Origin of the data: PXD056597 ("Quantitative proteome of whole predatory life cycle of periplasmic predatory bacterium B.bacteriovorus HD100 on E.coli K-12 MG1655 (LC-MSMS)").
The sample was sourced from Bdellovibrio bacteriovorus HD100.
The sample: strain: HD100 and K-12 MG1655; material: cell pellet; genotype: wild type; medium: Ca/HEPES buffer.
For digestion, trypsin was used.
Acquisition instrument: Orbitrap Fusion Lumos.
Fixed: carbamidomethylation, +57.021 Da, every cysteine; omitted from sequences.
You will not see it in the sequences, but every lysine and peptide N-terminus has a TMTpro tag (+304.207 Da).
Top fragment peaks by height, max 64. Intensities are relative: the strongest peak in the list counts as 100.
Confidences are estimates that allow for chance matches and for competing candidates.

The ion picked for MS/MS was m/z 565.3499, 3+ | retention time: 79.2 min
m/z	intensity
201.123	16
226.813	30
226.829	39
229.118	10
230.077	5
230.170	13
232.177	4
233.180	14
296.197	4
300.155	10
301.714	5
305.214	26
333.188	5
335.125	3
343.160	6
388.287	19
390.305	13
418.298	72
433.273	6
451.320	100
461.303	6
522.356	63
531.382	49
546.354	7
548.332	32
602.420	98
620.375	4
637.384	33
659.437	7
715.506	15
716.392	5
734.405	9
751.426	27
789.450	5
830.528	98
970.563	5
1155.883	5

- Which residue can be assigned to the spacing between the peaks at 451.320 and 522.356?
  gap=71.036; residue=alanine (A); residue mass=71.037

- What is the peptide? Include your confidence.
  IIAIDINDAK
Est. probability: 0.99

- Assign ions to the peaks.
  451.320 [y_1], 522.356 [y_2], 637.384 [y_3], 751.426 [y_4], 418.298 [b_1], 531.382 [b_2], 602.420 [b_3], 715.506 [b_4], 830.528 [b_5], 734.405 [y_4-NH3], 390.305 [a_1], 201.123 [internal ID-CO], 229.118 [internal ID], 230.077 [internal ND], 300.155 [internal AID], 343.160 [internal DIN], 305.214 [intact tag]

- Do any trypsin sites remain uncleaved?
  The peptide contains none.

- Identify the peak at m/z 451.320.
  The ion observed at m/z 451.320 is y_1. It represents the last residue (K), charge 1+.